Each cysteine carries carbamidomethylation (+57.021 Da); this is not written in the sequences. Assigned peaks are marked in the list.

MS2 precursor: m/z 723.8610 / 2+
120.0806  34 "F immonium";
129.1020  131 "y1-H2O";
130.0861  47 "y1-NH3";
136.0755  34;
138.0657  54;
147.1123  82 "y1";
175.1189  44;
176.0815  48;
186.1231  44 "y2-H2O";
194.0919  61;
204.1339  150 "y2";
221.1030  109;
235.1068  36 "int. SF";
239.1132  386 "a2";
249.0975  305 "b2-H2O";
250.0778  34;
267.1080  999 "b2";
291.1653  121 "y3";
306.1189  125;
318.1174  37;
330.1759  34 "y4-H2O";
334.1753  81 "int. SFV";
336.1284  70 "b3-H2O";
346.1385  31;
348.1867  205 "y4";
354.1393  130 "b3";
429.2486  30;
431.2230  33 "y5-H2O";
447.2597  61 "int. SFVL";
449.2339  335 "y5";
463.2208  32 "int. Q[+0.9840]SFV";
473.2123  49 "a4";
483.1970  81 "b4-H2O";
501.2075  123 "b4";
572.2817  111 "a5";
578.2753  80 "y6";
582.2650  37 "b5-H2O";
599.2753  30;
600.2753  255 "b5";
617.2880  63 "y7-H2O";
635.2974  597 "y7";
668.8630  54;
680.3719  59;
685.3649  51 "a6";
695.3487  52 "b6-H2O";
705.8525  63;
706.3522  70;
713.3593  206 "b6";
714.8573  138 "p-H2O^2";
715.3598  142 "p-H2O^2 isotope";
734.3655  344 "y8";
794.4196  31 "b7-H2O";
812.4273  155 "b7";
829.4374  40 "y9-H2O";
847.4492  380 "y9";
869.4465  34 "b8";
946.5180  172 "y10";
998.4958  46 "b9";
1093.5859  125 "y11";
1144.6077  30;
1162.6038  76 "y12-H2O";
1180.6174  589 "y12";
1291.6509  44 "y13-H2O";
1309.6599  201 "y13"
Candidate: HQ[+0.9840]SFVLVGETGSGK
Confidence: 0.99
Mods: deamidation on Q2
Chemical formula: C63H99N17O22
Monoisotopic mass: 1445.7151 Da
Matched intensity: 89%

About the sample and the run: The sample was sourced from Homo sapiens. Conditions of this sample: run type: fraction series; strain: HEK293; material: cells; dose: 250 µg peptide; fraction: 05. Cleaved with trypsin. Acquired with HCD fragmentation.